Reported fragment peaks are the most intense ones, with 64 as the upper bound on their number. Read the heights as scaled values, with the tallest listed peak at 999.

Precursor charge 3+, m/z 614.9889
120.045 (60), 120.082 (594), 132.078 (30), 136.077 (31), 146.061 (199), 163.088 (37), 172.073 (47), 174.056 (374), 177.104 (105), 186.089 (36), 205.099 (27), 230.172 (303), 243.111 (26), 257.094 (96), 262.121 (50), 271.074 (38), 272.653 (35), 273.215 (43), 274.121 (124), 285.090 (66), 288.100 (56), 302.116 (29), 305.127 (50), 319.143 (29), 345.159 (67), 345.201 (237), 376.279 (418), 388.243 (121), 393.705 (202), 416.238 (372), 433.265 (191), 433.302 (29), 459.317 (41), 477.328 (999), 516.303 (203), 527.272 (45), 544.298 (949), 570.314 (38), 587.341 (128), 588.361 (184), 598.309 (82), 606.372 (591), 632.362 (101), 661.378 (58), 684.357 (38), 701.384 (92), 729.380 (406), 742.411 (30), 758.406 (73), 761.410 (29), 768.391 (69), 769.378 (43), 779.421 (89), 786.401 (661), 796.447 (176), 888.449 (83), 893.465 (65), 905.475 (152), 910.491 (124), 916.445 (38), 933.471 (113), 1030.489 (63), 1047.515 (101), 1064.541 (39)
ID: (+229.16)-DAQANGFNW(+3.99)ETK(+229.16)
Match confidence: 0.90
Competing matches: n/a
PTMs: a TMT 6/10/11-plex tag on the N-terminus, oxidation to kynurenine on W9 and a TMT 6/10/11-plex tag on K12
Intensity explained: 78%
Cleavages seen: 10 of 11
Protein: Peptidoglycan-binding LysM (Dhaf_2242, B8FSR2)
Position in protein: 210-221
Measured neutral mass: 1841.945 Da
Residues whose order the peaks leave open: A4-N5
Labelled peaks: {"120.082": "Imm-F", "172.073": "int NG", "177.104": "int GF-CO", "186.089": "int AN", "205.099": "int GF", "230.172": "whole tag", "243.111": "int ANG", "262.121": "int FN", "305.127": "int NW(+3.99)", "319.143": "int NGF", "345.201": "b1", "376.279": "y1", "388.243": "a2", "416.238": "b2", "459.317": "y2-H2O", "477.328": "y2", "516.303": "a3", "527.272": "b3-NH3", "544.298": "b3", "588.361": "y3-H2O", "598.309": "b4-NH3", "606.372": "y3", "701.384": "a5", "729.380": "b5", "758.406": "a6", "768.391": "b6-H2O", "769.378": "b6-NH3", "779.421": "y4-NH3", "786.401": "b6", "796.447": "y4", "893.465": "y5-NH3", "905.475": "a7", "910.491": "y5", "916.445": "b7-NH3", "933.471": "b7", "1030.489": "b8-NH3", "1047.515": "b8"}

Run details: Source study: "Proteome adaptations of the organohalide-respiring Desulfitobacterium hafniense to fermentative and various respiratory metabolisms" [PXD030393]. Organism(s): Desulfitobacterium hafniense DCB-2. Conditions of this sample: strain: DCB-2; material: cells; extract: OFF-Gel peptide fraction; fraction: 01. Proteolysis was carried out with trypsin. Mass spectrometer Orbitrap Fusion Lumos, fragmentation HCD.